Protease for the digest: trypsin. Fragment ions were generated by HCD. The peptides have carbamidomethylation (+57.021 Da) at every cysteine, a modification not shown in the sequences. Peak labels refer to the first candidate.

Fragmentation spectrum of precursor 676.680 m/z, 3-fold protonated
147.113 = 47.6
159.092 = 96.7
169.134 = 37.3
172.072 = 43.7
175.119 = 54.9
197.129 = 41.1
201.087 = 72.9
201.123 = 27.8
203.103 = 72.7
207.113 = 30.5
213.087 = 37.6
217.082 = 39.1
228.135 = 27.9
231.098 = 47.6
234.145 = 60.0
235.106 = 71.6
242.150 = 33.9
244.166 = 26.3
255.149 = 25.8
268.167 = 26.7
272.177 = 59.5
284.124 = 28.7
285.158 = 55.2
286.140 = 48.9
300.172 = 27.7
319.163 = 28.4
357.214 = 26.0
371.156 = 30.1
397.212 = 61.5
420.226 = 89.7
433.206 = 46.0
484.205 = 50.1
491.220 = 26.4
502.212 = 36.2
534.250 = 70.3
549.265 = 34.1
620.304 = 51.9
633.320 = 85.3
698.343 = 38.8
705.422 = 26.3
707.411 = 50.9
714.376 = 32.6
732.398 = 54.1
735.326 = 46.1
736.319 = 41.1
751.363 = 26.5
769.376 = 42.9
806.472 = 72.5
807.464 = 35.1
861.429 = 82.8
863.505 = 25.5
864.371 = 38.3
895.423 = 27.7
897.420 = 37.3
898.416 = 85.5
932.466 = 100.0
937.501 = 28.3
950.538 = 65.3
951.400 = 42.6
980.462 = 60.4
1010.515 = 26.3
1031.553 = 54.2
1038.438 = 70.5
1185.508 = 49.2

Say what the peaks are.
- y1 +K, 147.113
- y3 +GD, 319.163
- y4 +N, 433.206
- y5 +T, 534.250
- y6 +V, 633.320
- y7 +V, 732.398
- y8 +E, 861.429
- y9 +A, 932.466
- y10 +V, 1031.553
- b2 +TE, 231.098
- b5 +EAA, 502.212
- b7 +PV, 698.343
- b8 +A, 769.376
- b9 +E, 898.416
- y7-18, 714.376
- b2-18, 213.087
- b5-18, 484.205
- b8-18, 751.363
- a2, 203.103
- int. APV, 268.167

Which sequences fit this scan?
TEEAAPVAEVVAEVVTNGDK
Estimated probability: 99%
Also possible: n/a